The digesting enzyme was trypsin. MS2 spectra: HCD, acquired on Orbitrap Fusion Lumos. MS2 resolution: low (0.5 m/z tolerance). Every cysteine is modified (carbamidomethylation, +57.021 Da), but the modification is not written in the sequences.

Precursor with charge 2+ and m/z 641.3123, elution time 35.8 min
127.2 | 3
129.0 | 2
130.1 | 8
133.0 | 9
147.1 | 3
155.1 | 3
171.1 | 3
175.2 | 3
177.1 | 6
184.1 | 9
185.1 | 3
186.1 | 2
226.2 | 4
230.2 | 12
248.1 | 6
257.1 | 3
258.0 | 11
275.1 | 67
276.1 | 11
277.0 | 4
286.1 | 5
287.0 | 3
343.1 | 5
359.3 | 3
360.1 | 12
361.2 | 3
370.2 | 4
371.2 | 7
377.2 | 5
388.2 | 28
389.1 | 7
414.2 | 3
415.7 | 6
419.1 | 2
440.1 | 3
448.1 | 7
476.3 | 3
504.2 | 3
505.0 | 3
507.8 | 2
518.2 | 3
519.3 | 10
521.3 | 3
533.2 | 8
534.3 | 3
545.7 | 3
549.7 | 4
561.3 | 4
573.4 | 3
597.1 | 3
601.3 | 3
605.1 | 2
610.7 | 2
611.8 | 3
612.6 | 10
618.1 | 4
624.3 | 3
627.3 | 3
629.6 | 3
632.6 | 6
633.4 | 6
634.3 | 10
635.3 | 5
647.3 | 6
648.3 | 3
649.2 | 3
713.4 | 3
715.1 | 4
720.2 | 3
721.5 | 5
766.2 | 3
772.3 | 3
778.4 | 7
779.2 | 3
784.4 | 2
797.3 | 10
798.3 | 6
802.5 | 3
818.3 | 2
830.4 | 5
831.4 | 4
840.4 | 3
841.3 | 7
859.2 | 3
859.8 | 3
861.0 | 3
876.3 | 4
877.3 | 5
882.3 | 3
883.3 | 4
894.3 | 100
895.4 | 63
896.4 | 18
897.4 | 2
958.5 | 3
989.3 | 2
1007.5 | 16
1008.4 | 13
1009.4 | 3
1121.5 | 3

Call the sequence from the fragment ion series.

Charge 2+ and m/z 641.3123 put the neutral mass of the precursor at 1280.610 Da.

The y series is read from the C-terminus and starts from water plus a proton (19.018):
y1 147.1: +128.1 = K/Q
y2 248.1: +101.0 = T
y3 377.2: +129.1 = E
y4 476.3: +99.1 = V
y5 533.2: +56.9 = G
y6 634.3: +101.1 = T
y7 797.3: +163.0 = Y
y8 894.3: +97.0 = P
y9 1007.5: +113.2 = L/I
y10 1121.5: +114.0 = N
The last y ion falls 160.1 short of MH+, which corresponds to C(+57.02)

b series (read from the N-terminus; start 1.007, a proton):
b2 275.1: +274.1 = tentatively C(+57.02) + N, or H + H, order unknown
b3 388.2: +113.1 = L/I
b5 648.3: +260.1 = tentatively E + M, or F + L/I, or L/I + M(+15.99), or P + Y, order unknown

Record: peptide CNLPYTGVETK, matched; mass 1280.607 Da, calculated. The ladders do not distinguish L from I or K from Q.

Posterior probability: 99%
Fragment matches: 129.0: y1-H2O | 130.1: y1-NH3 | 133.0: a1 | 147.1: y1 | 230.2: y2-H2O | 248.1: y2 | 258.0: b2-NH3 | 275.1: b2 | 360.1: a3 | 377.2: y3 | 388.2: b3 | 389.1: b3 isotope | 476.3: y4 | 533.2: y5 | 534.3: y5 isotope | 634.3: y6 | 635.3: y6 isotope | 648.3: b5 | 797.3: y7 | 798.3: y7 isotope | 894.3: y8 | 895.4: y8 isotope | 1007.5: y9 | 1121.5: y10